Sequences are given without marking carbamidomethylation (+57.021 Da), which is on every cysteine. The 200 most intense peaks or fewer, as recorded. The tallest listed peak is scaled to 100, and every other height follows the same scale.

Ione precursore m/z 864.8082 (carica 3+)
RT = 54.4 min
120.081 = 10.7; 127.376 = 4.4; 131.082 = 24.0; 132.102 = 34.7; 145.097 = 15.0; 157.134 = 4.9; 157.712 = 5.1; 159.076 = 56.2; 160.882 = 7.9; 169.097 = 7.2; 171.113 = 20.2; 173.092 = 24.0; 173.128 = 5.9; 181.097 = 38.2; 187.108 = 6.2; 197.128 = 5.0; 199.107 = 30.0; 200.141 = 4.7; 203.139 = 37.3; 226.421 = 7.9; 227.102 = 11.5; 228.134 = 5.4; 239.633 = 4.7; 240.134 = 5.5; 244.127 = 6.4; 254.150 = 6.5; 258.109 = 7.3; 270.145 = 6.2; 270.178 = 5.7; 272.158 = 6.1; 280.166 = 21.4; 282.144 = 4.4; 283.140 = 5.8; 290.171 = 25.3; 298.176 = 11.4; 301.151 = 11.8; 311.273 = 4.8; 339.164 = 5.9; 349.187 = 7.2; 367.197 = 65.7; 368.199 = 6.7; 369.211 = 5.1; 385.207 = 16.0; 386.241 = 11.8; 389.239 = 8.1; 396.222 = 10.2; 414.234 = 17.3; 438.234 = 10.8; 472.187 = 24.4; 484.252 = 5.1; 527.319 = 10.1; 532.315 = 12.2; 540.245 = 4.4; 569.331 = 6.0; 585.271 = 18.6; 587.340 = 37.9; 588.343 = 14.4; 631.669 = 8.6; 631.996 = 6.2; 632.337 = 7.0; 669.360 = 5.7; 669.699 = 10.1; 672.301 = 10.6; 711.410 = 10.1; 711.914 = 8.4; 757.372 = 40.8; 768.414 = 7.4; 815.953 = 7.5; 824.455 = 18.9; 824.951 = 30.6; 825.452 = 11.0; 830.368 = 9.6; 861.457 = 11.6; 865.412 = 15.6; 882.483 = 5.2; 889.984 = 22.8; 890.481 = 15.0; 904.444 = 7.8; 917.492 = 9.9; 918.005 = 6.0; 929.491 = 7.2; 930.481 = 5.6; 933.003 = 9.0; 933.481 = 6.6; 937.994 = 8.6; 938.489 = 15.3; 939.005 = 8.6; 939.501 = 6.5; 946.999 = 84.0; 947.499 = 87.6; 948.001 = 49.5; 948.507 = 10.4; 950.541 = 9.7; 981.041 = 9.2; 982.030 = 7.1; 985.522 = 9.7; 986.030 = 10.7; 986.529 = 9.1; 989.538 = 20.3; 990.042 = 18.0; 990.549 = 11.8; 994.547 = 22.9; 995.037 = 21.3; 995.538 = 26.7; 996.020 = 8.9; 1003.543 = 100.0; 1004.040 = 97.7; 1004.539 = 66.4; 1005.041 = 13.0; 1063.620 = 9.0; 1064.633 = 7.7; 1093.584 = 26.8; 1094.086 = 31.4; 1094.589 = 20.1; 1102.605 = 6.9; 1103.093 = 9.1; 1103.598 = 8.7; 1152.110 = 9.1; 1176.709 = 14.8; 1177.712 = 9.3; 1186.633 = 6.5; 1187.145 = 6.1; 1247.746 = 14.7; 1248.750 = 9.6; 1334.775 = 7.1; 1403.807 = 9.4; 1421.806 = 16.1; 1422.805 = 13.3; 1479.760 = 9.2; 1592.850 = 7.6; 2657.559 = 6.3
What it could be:
- TAAGILSAHKIIASSPEMNLPTVSAL - confident
Modified residues: none; Formula: C114H194N30O36S; Explained intensity: 69%; Bond coverage: 19 of 25; From protein: Pyrroline-5-carboxylate reductase 2 (PYCR2, Q96C36); Protein's organism: Homo sapiens; Observed mass: 2591.403 Da
Interpreted peaks: 1003.543 = b20(2+), 1004.040 = b20(2+) M+1, 947.499 = b19(2+) M+1, 946.999 = b19(2+), 1004.539 = b20(2+) M+2, 159.076 = int(SA), 948.001 = b19(2+) M+2, 181.097 = int(PT-H2O), 587.340 = y6, 203.139 = y2, 132.102 = y1, 1094.086 = b22-H2O(2+) M+1, 824.951 = b17(2+) M+1, 199.107 = int(PT), 1093.584 = b22-H2O(2+), 290.171 = y3, 472.187 = int(PEMN), 173.092 = b2, 131.082 = int(SA-CO), 889.984 = b18(2+), 280.166 = int(PTV-H2O), 171.113 = int(GI), 1094.589 = b22-H2O(2+) M+2, 824.455 = b17(2+), 585.271 = int(PEMNL), 414.234 = b5, 1421.806 = b15, 385.207 = int(PTVS), 938.489 = b19-NH3(2+), 890.481 = b18(2+) M+1, 145.097 = a2, 1176.709 = b12, 1247.746 = b13, 588.343 = y6 M+1, 1422.805 = b15 M+1, 1005.041 = b20(2+) M+3, 532.315 = b11(2+), 301.151 = b4, 386.241 = a5, 227.102 = int(PE), 298.176 = int(PTV), 825.452 = b17(2+) M+2, 948.507 = b19(2+) M+3, 396.222 = b5-H2O, 711.410 = b15(2+), 527.319 = b6, 950.541 = b10, 1248.750 = b13 M+1, 1403.807 = b15-H2O, 1177.712 = b12 M+1, 1063.620 = b11, 937.994 = b19-H2O(2+), 711.914 = b15(2+) M+1, 389.239 = y4, 169.097 = int(VS-H2O), 1334.775 = b14, 1186.633 = b24-H2O(2+), 244.127 = b3, 187.108 = int(VS), 272.158 = y3-H2O, 1187.145 = b24-H2O(2+) M+1, 569.331 = y6-H2O, 283.140 = b4-H2O, 228.134 = int(NL), 200.141 = int(NL-CO)

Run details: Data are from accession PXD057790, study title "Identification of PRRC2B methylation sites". Source species: Homo sapiens. Sample conditions: strain: HEK 293T; extract: chymotrypsin digest. Digestion protease: chymotrypsin. Setup: Q Exactive, HCD.